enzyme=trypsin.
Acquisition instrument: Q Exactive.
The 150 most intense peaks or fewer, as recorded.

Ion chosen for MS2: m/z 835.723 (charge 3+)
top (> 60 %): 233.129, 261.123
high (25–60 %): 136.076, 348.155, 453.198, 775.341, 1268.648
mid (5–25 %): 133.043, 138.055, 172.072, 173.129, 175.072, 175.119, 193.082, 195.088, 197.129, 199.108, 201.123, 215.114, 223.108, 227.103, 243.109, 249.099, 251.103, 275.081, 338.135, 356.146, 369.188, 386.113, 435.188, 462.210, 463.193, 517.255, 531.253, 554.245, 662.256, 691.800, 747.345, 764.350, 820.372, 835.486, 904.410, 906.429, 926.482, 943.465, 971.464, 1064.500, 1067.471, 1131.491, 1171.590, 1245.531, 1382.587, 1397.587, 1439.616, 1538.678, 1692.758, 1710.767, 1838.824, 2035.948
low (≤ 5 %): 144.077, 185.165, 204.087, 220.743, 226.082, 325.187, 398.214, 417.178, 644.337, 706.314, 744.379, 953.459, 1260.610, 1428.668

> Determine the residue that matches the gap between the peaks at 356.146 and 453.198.
A residue mass of 97.053, that of proline (P), matches the observed gap of 97.052.

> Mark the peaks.
775.341: b6 | 453.198: y4 | 136.076: Y immonium | 348.155: int. PYS | 747.345: a6 | 435.188: y4-H2O | 662.256: b5 | 1838.824: b17 | 971.464: b8 | 133.043: C(cam) immonium | 1245.531: b11 | 1439.616: b13 | 193.082: y2 | 554.245: y5 | 356.146: y3 | 338.135: y3-H2O | 2035.948: b19-NH3 | 175.072: y2-H2O | 943.465: a8 | 275.081: int. C[Carbamidomethyl]GG | 1131.491: b9 | 691.800: b12 2+ | 1692.758: b16-H2O | 820.372: b15 2+ | 1382.587: b12 | 1538.678: b14 | 1710.767: b16 | 953.459: b8-H2O | 1260.610: y12

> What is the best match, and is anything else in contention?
{"REEC[Carbamidomethyl]SIPVC[Carbamidomethyl]GGHGVTAQLTPYSS": "near certain"}

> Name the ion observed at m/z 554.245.
m/z 554.245, ion y5, the last 5 residues (TPYSS), charge 1+.

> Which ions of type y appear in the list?
y2, y3, y4, y5 and y12.

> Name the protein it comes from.
Prothrombin (F2, F7BFJ1), residues 179 to 201.

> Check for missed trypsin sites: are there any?
Cleavage did not occur after R1; the total is 1.